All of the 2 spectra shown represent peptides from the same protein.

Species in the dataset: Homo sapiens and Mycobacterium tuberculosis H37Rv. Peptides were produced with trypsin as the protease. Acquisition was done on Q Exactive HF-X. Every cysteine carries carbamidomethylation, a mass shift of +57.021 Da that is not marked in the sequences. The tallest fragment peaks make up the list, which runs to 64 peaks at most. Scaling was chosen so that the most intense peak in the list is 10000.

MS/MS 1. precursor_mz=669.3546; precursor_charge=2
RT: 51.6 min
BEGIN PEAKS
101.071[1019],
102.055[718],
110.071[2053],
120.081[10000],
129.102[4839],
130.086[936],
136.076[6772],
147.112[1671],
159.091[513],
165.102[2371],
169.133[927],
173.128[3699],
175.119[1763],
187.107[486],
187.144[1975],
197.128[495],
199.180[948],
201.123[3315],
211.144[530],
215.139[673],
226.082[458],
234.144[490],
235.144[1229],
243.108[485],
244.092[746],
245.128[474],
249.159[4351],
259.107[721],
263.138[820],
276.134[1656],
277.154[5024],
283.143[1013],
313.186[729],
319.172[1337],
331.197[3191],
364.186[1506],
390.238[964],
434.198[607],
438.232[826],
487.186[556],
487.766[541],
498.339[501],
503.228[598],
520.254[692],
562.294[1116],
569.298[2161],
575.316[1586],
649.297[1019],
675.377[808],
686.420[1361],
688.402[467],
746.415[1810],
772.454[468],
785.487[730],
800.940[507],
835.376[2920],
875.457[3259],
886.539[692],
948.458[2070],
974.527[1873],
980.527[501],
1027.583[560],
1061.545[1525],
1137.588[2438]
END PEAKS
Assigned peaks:
102.055,imm. E
136.076,imm. Y
173.128,a2
175.119,y1
201.123,b2
319.172,y3
364.186,b3
434.198,y4
438.232,y8++
487.766,y9++
562.294,y5
569.298,y10++
675.377,y6
746.415,y7
875.457,y8
974.527,y9
1137.588,y10
Match: TVYVEAIKDSGR (secure, 99%)

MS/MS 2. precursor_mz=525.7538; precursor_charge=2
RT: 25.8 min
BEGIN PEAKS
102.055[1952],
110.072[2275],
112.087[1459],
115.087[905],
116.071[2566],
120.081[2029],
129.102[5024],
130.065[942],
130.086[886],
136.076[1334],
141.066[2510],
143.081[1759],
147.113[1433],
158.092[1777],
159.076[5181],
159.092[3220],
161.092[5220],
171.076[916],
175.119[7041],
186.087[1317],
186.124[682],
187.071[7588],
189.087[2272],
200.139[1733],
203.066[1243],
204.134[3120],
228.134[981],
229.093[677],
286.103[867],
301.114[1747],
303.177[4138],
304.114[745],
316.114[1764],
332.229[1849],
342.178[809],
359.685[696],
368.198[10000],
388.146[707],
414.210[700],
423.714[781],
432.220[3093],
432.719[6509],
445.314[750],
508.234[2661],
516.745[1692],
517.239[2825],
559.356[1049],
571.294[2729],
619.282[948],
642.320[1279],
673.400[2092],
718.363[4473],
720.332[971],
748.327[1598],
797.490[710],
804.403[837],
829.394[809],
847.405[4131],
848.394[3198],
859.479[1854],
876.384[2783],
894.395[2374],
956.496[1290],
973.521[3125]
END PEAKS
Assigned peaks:
102.055,imm. E
112.087,imm. R-NH3
120.081,imm. F
158.092,y1-NH3
159.076,a2
175.119,y1
187.071,b2
303.177,y3
316.114,b3
359.685,y6-NH3++
368.198,y6++
414.210,y4-H2O
423.714,y7-H2O++
432.220,y4
432.719,y7++
516.745,p-H2O++
517.239,p-NH3++
571.294,y5-NH3
619.282,b5
718.363,y6-NH3
720.332,a6
748.327,b6
847.405,y7-NH3
848.394,a8
876.384,b8
Match: GEEFREGAR (secure, 98%)

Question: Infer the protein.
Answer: Apolipoprotein A-I (APOA1, P15497, Bos taurus).

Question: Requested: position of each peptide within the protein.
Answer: TVYVEAIKDSGR (39-50), GEEFREGAR (146-154).

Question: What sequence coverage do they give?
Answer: Of 265 residues, they cover 21 (8%).